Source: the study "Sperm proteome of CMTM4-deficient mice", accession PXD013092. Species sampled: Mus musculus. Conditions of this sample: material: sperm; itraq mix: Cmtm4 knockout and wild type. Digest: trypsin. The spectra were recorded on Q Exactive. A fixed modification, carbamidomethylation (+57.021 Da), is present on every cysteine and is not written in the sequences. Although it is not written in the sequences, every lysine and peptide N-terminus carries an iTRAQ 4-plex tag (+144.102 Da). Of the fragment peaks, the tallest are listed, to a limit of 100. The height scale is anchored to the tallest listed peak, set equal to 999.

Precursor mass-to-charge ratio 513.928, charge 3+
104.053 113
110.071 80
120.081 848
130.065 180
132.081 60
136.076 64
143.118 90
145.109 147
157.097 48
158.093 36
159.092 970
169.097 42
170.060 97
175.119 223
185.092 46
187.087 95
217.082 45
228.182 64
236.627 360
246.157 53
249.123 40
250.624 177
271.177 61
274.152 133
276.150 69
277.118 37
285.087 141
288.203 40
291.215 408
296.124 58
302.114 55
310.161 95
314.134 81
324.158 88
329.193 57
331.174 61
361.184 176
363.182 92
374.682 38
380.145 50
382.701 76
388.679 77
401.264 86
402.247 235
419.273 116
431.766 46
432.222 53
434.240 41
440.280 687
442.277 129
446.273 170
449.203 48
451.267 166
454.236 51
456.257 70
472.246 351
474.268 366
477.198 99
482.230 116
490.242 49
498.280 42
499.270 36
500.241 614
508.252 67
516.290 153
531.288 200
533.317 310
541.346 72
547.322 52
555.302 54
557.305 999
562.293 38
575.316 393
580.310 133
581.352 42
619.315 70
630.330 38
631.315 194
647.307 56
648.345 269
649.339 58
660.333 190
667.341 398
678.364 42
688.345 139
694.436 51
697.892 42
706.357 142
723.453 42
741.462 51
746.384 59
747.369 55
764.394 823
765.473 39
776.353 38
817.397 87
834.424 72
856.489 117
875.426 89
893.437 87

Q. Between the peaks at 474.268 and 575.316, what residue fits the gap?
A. Taking the difference yields 101.048, in agreement with threonine (T), residue mass 101.048.

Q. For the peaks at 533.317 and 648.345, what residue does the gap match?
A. The spacing comes out at 115.028. That corresponds to asparagine (N) with deamidation, residue mass 115.027.

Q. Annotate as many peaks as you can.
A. 291.215 -> y1, 419.273 -> y2, 533.317 -> y3, 648.345 -> y4, 834.424 -> y5, 274.152 -> b1, 361.184 -> b2, 474.268 -> b3, 575.316 -> b4, 706.357 -> b5, 401.264 -> y2-18, 402.247 -> y2-17, 516.290 -> y3-17, 630.330 -> y4-18, 631.315 -> y4-17, 817.397 -> y5-17, 456.257 -> b3-18, 557.305 -> b4-18, 688.345 -> b5-18, 246.157 -> a1, 446.273 -> a3, 547.322 -> a4, 678.364 -> a5, 508.252 -> parent-17^3, 104.053 -> imm(M), 159.092 -> imm(W), 145.109 -> whole tag

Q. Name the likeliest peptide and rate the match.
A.
- ESLTMWN[+0.9840]NQK, probability 0.99

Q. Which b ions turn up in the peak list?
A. b1, b2, b3, b4 and b5.

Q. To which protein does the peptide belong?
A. A-kinase anchor protein 4 (Akap4, Q60662), residues 503 to 512; the same sequence is also encoded elsewhere (other genes: 1).

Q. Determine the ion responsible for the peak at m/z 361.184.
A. The identity of the m/z 361.184 peak is b2: the first 2 residues (ES), charge 1+.

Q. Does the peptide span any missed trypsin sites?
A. Missed sites: 0.